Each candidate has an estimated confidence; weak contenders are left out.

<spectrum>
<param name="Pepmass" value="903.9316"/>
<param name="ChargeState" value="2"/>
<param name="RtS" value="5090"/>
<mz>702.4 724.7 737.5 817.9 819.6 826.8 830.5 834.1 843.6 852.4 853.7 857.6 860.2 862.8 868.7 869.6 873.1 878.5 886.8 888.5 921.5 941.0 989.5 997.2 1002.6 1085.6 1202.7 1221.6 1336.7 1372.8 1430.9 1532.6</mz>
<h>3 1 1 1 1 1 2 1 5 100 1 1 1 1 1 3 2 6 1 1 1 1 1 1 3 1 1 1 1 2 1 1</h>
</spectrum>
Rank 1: GVTDVDHYTPDFIAEK (prob. 90%)
Chemical formula: C81H119N19O28
Error: +0.8 ppm
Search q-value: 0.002
Source protein: DNA polymerase I (polA, A0A0H3K8Y7)
Residues: 152-167
Species: Staphylococcus aureus
Fragment annotation: 869.6 = b8-H2O

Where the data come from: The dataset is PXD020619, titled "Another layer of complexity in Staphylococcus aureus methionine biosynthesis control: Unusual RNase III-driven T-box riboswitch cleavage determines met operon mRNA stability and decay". The sample comes from Staphylococcus aureus subsp. aureus str. Newman. Recorded for this sample: strain: Newman; material: cells; medium: chemically defined medium without methionine; treatment: methionine addition after methionine deprivation; dose: 10 mM methionine; time: 240 min after methionine addition; method: Orbitrap Elite, label-free. The proteins had been digested by trypsin. These are CID spectra. Low-resolution MS/MS; allow 0.5 m/z on fragment masses.